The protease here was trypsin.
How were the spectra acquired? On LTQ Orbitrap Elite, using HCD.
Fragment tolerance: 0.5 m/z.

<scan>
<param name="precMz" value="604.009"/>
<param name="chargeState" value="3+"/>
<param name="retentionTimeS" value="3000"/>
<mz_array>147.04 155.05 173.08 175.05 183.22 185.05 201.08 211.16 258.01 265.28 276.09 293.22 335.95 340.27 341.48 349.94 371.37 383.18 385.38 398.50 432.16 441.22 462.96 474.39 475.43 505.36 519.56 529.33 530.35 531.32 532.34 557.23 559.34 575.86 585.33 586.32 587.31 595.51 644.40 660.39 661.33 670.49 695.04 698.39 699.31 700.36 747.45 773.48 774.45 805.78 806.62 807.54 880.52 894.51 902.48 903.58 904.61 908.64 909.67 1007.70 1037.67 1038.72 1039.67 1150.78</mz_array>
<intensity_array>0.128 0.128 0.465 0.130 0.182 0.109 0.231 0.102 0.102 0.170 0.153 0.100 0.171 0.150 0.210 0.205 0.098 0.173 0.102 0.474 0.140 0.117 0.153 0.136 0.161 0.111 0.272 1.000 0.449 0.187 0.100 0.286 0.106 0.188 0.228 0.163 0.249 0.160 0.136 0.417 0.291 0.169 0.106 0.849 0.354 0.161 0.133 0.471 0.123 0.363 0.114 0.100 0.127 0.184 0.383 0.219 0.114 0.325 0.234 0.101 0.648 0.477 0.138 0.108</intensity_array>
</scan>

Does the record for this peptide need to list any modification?
No reportable modification.

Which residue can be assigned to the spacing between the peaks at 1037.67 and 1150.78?
The match is leucine or isoleucine (L/I): gap 113.11, residue mass 113.08.

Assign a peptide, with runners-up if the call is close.
TVLRDIPLEIMPGVEK
Probability correct: 99%

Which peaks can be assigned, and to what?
{"529.33": "y5+", "698.39": "b6+", "1037.67": "b9+", "1038.72": "b9+ isotope", "398.50": "b7++", "773.48": "y7+", "173.08": "a2+", "530.35": "y5+ isotope", "660.39": "y6+", "902.48": "y8+", "805.78": "y14++", "699.31": "b6+ isotope", "908.64": "b8+", "519.56": "b9++", "909.67": "b8+ isotope", "201.08": "b2+", "585.33": "b5+", "903.58": "y8+ isotope", "349.94": "b6++", "575.86": "b10++", "183.22": "b2-H2O+", "265.28": "y5++", "670.49": "a6+", "276.09": "y2+", "432.16": "y4+", "147.04": "y1+", "774.45": "y7+ isotope", "1150.78": "b10+", "293.22": "b5++"}

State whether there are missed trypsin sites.
1: after R4.